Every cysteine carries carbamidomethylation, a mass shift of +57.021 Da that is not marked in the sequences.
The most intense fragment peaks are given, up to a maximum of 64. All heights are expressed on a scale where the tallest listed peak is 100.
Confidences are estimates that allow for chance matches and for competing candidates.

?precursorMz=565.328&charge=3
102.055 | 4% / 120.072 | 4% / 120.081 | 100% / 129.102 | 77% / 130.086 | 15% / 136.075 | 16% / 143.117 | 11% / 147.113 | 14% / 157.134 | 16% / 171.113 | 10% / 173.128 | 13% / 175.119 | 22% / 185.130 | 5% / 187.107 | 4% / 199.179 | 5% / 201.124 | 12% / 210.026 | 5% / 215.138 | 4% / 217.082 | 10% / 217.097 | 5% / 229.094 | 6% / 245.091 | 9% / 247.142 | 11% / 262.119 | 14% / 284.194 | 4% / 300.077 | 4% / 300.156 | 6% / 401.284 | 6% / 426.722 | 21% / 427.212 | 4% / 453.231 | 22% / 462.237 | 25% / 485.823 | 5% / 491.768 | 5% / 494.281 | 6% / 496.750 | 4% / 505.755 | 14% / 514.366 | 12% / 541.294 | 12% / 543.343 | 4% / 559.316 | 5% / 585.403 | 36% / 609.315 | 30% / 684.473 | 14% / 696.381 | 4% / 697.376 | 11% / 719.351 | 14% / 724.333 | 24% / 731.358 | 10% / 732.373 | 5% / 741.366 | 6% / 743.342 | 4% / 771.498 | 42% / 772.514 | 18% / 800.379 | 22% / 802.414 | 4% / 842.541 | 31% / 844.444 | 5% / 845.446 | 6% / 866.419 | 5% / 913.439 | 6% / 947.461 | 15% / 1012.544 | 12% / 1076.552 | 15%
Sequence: SRHLDDKASVALLLR - 0.99
Modified residues: none
Chemical formula: C73H128N24O22
Calculated monoisotopic mass: 1692.9635 Da
Explained intensity: 37%
Fragment matches:
- y1, 175.119
- internal VAL, 284.194
- y3, 401.284
- b7^2, 426.722
- b8-H2O^2, 453.231
- b8^2, 462.237
- y9^2, 485.823
- b4, 494.281
- b9-H2O^2, 496.750
- b9^2, 505.755
- y4, 514.366
- y10^2, 543.343
- prec-H2O^3, 559.316
- y5, 585.403
- b5, 609.315
- y6, 684.473
- b6, 724.333
- y7, 771.498
- y8, 842.541

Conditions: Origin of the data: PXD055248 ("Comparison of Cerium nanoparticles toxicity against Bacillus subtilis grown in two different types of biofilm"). Species: Bacillus subtilis. Protein cleavage by trypsin. The instrument used was Q Exactive.